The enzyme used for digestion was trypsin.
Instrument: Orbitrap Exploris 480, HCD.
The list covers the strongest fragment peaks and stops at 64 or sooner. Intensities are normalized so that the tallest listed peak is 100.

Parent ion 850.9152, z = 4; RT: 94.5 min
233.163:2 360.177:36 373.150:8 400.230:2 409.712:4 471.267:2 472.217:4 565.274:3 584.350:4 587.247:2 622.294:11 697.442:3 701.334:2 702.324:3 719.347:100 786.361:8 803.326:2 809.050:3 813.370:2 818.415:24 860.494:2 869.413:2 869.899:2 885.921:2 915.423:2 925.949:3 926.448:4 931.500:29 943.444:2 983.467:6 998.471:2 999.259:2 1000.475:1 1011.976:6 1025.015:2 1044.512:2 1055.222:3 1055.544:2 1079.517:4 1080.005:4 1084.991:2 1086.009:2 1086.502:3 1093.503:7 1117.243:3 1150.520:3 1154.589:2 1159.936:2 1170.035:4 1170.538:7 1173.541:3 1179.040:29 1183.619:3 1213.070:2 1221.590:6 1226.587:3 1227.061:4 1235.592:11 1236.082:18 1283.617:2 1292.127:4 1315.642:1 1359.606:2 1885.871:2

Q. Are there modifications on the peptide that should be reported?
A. Negative.

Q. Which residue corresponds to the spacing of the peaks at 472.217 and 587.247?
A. Measured gap 115.030 versus residue mass 115.027: a match to aspartate (D).

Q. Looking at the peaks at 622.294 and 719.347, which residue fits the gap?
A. Observed 97.053, residue mass 97.053, matched to proline (P).

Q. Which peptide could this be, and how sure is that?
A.
* ADWVDSEKLEGEGAHLLDGYNGIIVPGGFGER | 99%

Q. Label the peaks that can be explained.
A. 360.18 is y7^2 | 373.15 is b3 | 409.71 is y8^2 | 472.22 is b4 | 565.27 is y5 | 587.25 is b5 | 622.29 is y6 | 701.33 is y7-H2O | 702.32 is y7-NH3 | 719.35 is y7 | 786.36 is b22^3 | 803.33 is b7 | 818.42 is y8 | 869.41 is b16^2 | 925.95 is b17^2 | 926.45 is b17^2 M+1 | 931.50 is y9 | 983.47 is b18^2 | 1011.98 is b19^2 | 1044.51 is b9 | 1084.99 is b20-NH3^2 | 1093.50 is b20^2 | 1150.52 is b21^2 | 1170.04 is b22-H2O^2 | 1170.54 is b22-NH3^2 | 1173.54 is b10 | 1179.04 is b22^2 | 1226.59 is b23-H2O^2 | 1227.06 is b23-NH3^2 | 1235.59 is b23^2 | 1283.62 is b24-NH3^2 | 1292.13 is b24^2 | 1359.61 is b12

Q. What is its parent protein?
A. CTP synthase (pyrG, A1B8D4), residues 325 to 356.